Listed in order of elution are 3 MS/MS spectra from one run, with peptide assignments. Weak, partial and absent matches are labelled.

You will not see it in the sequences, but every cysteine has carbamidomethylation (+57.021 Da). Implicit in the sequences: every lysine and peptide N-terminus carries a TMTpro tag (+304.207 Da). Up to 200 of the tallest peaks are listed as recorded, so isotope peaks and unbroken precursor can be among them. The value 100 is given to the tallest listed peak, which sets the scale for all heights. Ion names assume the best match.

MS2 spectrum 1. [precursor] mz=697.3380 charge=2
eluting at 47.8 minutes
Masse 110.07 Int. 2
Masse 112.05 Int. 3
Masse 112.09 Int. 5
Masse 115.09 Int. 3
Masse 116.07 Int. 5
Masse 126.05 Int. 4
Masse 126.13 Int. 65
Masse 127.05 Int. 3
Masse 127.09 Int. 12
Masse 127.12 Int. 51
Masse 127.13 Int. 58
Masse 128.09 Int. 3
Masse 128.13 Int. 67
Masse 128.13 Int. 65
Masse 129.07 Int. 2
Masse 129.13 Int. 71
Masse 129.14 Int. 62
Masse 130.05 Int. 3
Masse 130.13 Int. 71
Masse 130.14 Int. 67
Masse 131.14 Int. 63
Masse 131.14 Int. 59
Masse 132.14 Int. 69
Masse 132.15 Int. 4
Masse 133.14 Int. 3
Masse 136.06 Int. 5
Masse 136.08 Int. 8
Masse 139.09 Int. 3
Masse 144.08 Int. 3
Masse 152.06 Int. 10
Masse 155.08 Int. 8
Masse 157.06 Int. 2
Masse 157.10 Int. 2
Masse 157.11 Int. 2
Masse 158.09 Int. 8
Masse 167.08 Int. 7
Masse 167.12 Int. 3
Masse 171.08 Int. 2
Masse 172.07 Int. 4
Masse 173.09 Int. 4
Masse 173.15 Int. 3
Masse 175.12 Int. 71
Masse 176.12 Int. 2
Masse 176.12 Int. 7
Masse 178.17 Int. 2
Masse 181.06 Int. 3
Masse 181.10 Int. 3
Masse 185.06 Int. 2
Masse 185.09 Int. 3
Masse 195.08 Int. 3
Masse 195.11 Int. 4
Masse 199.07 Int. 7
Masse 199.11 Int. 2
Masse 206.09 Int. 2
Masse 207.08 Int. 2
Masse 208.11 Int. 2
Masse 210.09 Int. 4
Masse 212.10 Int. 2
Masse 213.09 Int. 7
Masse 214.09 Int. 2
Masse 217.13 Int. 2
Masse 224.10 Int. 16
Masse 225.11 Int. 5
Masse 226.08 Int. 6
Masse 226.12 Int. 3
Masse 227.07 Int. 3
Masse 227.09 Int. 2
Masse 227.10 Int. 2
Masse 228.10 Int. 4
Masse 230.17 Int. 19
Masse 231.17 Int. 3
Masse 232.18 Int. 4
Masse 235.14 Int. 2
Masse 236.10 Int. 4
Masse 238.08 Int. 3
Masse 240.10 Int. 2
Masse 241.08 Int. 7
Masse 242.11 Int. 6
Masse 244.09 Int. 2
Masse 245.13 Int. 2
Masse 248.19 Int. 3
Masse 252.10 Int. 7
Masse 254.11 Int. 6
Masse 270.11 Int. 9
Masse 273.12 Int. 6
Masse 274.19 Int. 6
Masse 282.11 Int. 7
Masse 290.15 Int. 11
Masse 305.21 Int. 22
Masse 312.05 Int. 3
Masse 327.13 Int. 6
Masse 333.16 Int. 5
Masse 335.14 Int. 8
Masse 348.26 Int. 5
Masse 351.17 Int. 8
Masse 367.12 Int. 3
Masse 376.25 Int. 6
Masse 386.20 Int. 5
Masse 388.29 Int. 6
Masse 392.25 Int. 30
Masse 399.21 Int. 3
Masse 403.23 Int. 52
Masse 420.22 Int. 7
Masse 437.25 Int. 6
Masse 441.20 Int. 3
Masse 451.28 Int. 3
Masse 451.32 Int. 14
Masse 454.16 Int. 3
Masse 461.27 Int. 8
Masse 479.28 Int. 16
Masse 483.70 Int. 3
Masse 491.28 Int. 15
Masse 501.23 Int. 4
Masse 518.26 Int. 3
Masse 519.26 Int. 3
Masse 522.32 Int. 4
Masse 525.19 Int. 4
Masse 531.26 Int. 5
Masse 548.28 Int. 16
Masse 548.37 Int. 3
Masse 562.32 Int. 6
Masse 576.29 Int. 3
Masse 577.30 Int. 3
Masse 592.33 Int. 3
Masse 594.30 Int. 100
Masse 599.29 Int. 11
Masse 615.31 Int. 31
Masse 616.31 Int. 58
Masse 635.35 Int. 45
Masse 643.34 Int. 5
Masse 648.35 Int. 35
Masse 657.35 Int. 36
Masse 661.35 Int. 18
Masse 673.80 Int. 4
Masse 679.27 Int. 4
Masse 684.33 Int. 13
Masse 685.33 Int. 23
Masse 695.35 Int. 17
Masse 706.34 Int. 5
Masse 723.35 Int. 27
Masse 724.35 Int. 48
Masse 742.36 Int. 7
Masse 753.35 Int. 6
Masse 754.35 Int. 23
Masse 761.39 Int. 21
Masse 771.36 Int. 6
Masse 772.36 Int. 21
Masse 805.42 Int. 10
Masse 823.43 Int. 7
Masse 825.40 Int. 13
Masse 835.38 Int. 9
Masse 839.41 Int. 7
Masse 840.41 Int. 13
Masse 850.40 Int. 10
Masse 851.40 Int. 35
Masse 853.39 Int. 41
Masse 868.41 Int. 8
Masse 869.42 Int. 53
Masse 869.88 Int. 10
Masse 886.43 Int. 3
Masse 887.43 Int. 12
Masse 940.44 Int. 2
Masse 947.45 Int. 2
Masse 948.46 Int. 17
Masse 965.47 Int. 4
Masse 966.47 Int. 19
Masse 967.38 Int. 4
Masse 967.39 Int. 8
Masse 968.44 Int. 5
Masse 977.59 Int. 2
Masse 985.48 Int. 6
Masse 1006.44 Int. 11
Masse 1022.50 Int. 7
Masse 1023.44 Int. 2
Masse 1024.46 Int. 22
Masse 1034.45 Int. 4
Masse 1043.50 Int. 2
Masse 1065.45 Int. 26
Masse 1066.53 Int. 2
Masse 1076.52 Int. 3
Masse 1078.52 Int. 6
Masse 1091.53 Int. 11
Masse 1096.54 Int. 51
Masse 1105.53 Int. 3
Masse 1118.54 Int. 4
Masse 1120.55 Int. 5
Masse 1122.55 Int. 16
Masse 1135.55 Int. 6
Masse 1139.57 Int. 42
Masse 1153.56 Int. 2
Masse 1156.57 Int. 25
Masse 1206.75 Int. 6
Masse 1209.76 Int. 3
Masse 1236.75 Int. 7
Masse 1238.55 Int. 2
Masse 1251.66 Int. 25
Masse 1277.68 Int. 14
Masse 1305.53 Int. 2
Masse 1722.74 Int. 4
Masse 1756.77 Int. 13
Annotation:
imm(R-NH3)	112.09
tag reporter	126.13
tag reporter	127.12
tag reporter	127.13
tag reporter	128.13
tag reporter	128.13
tag reporter	129.13
tag reporter	129.14
tag reporter	130.13
tag reporter	130.14
tag reporter	131.14
tag reporter	131.14
tag reporter	132.14
tag reporter	132.15
tag reporter	133.14
imm(Y)	136.08
y1-H2O	157.11
y1-NH3	158.09
y1	175.12
y1 iso1	176.12
y2	274.19
cleaved tag	305.21
a1	348.26
b1	376.25
y3-NH3	420.22
y3	437.25
b2	491.28
b3	592.33
y5	635.35
prec-H3PO4++	648.35
b4-H3PO4	661.35
y7-H3PO4	805.42
Proposed sequence: ADTS[+79.9663]PTYVR
Certainty: 85%
Alternatives: ADT[+79.9663]SPTYVR [15%]

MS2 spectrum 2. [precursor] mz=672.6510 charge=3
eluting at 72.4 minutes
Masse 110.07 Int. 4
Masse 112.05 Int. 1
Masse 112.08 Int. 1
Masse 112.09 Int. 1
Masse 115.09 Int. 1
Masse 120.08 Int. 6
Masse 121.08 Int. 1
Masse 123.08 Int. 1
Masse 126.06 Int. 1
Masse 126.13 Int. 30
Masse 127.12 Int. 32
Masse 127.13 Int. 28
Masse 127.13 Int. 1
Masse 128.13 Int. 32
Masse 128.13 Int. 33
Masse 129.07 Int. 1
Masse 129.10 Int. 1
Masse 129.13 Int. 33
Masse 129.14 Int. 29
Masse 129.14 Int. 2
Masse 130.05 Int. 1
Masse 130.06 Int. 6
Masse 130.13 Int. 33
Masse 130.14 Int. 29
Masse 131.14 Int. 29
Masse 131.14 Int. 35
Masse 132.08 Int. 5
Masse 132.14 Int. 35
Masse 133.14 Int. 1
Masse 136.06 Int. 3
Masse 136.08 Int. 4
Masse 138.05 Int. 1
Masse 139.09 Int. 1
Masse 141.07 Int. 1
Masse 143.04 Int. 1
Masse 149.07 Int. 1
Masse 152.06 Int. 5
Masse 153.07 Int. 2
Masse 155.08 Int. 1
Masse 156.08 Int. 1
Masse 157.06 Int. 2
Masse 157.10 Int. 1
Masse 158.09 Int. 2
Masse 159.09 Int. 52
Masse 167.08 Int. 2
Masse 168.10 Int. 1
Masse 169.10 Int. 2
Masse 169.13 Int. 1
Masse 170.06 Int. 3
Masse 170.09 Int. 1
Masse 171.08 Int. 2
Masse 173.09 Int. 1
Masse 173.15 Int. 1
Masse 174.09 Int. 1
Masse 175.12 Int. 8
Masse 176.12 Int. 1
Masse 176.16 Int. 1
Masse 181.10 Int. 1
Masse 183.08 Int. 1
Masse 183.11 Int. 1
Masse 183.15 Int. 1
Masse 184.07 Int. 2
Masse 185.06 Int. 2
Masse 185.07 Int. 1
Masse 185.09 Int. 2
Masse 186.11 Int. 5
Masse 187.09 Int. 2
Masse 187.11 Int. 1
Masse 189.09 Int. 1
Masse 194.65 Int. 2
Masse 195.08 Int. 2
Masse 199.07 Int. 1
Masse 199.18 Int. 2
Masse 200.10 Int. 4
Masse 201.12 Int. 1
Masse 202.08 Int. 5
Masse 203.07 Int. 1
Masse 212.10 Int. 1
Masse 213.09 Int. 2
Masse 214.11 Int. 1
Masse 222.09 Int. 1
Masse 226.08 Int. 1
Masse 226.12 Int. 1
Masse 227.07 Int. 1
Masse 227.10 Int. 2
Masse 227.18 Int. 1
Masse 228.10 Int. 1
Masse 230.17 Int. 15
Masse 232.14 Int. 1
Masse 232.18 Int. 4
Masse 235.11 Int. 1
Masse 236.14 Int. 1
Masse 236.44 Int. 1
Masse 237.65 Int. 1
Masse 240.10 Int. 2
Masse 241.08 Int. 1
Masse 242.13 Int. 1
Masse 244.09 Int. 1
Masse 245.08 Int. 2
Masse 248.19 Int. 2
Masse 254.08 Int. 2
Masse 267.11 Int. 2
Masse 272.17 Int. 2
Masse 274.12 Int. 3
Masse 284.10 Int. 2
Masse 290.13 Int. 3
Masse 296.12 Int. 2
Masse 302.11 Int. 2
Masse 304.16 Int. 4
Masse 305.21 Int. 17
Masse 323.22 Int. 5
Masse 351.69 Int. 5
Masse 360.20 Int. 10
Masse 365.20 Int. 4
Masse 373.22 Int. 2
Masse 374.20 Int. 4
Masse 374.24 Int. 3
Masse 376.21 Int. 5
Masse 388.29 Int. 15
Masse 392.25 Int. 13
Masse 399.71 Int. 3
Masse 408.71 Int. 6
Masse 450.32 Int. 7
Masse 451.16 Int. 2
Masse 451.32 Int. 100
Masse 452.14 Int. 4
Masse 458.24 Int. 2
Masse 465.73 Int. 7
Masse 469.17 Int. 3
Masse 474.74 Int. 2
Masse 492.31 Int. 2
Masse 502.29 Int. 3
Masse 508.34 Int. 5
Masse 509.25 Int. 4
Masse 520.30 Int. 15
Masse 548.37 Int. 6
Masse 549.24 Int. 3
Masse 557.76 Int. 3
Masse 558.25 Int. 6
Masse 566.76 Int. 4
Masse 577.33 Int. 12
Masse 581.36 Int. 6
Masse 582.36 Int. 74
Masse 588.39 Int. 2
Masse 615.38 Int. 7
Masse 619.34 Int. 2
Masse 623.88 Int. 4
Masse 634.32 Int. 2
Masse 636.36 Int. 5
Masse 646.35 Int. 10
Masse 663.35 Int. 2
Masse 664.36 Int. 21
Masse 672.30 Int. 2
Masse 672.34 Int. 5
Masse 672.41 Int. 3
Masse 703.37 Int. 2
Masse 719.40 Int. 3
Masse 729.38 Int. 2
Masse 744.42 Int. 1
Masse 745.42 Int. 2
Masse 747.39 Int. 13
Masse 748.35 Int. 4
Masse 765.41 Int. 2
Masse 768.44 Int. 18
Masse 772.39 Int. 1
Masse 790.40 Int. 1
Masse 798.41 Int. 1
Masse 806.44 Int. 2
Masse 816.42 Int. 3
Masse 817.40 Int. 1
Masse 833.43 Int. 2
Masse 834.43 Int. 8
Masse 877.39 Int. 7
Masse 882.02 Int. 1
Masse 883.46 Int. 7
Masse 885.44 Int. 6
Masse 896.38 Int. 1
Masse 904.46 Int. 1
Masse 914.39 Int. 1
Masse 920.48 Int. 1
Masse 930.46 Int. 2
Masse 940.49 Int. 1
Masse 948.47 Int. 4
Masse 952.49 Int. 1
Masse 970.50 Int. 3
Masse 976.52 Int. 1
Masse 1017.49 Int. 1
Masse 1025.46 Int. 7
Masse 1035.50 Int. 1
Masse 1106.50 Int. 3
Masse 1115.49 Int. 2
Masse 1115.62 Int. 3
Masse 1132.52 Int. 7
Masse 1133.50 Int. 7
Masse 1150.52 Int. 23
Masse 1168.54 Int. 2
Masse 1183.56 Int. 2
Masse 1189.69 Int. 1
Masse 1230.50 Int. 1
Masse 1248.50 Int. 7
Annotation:
tag reporter	126.13
tag reporter	127.12
tag reporter	127.13
tag reporter	127.13
tag reporter	128.13
tag reporter	128.13
tag reporter	129.13
tag reporter	129.14
tag reporter	129.14
tag reporter	130.13
tag reporter	130.14
tag reporter	131.14
tag reporter	131.14
tag reporter	132.14
tag reporter	133.14
imm(W)	159.09
ST-H2O internal	171.08
NS-CO internal	174.09
NS-H2O internal	184.07
SD-H2O internal	185.06
ST internal	189.09
NS internal	202.08
SD internal	203.07
DW-CO internal	274.12
DW internal	302.11
cleaved tag	305.21
y3-NH3++	376.21
b1	392.25
y1	451.32
a2	492.31
b2-H2O	502.29
b2	520.30
b3	577.33
y2	582.36
a4	636.36
b4-H2O	646.35
b4	664.36
b5-H2O	747.39
b5	765.41
y3	768.44
b6-H3PO4	834.43
y4	883.46
b6-H2O	914.39
b7-H3PO4	948.47
y5-H2O	952.49
y5	970.50
b8-H3PO4	1035.50
b9-H3PO4	1150.52
b9-H2O	1230.50
b9	1248.50
Proposed sequence: SQGSTS[+79.9663]NSDWMK
Certainty: 80%
Alternatives: SQGST[+79.9663]SNSDWMK [20%]

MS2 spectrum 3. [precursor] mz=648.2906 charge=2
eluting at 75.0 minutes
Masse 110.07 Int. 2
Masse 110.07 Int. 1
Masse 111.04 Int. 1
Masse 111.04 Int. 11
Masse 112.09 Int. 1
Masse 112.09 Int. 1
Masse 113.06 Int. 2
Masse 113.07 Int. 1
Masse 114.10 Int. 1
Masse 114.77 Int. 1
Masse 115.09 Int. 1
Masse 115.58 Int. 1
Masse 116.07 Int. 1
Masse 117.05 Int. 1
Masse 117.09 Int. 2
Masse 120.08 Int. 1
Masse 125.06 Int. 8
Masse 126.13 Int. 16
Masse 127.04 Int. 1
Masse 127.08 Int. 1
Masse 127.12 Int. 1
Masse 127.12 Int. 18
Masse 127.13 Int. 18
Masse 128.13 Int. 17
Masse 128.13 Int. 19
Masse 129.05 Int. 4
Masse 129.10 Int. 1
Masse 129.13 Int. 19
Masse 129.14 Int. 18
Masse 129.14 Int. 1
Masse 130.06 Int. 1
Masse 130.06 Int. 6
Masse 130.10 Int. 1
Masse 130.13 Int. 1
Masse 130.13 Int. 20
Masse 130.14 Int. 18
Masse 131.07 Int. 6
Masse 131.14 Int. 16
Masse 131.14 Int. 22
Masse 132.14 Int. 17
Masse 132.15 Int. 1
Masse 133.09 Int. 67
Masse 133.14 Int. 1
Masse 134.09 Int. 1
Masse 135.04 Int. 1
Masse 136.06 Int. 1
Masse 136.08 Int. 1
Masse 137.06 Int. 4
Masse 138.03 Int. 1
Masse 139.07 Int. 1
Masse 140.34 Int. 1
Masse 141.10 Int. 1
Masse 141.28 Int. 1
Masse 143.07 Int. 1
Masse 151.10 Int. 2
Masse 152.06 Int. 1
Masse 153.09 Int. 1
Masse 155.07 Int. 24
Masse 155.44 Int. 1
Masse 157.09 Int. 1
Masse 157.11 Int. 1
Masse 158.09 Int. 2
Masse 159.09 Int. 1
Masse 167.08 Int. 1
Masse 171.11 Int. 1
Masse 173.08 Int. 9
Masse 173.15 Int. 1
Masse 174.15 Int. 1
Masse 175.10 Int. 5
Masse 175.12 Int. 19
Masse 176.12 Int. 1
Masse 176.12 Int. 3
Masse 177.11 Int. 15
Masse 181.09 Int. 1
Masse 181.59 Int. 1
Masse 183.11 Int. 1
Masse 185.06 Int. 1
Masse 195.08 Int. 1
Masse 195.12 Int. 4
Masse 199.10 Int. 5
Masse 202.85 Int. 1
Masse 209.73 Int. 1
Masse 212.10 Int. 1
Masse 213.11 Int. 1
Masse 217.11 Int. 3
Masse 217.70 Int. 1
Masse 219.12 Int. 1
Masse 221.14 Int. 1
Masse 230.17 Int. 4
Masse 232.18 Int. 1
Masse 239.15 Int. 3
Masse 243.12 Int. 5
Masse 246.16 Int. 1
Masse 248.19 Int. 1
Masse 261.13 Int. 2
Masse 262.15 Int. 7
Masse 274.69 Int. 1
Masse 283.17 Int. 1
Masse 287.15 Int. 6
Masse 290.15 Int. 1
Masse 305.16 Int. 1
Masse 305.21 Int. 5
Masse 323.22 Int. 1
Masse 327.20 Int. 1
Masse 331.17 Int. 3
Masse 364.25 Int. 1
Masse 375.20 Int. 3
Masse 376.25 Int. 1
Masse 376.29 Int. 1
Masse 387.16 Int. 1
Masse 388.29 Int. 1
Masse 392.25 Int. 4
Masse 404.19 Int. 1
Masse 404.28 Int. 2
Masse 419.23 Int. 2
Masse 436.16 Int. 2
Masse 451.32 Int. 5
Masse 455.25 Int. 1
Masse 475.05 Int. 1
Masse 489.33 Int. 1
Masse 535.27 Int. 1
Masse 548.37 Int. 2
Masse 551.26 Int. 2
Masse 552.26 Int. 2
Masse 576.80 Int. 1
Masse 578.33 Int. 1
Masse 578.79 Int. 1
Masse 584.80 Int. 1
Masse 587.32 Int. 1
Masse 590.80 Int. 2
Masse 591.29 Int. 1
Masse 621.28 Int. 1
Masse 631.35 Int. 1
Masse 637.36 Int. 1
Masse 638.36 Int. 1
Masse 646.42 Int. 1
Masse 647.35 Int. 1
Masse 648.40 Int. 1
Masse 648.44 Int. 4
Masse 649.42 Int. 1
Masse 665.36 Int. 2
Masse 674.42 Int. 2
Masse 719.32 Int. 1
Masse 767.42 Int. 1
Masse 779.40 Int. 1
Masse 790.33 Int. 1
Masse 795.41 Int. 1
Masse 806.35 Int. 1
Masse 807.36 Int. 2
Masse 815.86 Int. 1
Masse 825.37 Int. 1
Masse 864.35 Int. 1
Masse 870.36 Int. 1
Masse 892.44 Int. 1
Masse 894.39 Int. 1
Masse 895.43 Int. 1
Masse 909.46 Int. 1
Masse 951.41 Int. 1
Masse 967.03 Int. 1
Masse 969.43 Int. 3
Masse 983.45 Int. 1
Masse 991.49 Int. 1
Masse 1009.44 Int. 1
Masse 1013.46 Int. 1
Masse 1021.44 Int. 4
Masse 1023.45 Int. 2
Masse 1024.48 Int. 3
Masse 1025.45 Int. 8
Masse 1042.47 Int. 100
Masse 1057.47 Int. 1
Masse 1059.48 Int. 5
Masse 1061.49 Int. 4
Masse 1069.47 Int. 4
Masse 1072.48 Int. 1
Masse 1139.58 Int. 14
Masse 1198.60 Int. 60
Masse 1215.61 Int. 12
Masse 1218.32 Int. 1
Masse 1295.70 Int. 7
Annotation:
imm(R-NH3)	112.09
imm(F)	120.08
tag reporter	126.13
tag reporter	127.12
tag reporter	127.12
tag reporter	127.13
tag reporter	128.13
tag reporter	128.13
tag reporter	129.13
tag reporter	129.14
tag reporter	129.14
tag reporter	130.13
tag reporter	130.13
tag reporter	130.14
tag reporter	131.14
tag reporter	131.14
tag reporter	132.14
tag reporter	132.15
tag reporter	133.14
y1-H2O	157.11
y1-NH3	158.09
imm(W)	159.09
y1	175.12
y1 iso1	176.12
y2	290.15
cleaved tag	305.21
a1	364.25
y3-NH3	387.16
b1	392.25
y3	404.19
y4	551.26
b2	578.33
y6-H3PO4	806.35
Proposed sequence: SWS[+79.9663]FNDR
Certainty: 85%

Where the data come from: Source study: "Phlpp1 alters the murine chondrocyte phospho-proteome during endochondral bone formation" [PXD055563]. Origin (species): Mus musculus. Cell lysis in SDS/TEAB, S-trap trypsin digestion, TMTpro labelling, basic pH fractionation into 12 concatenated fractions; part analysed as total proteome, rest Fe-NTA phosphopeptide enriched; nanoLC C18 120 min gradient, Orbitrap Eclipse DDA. Digestion protease: trypsin.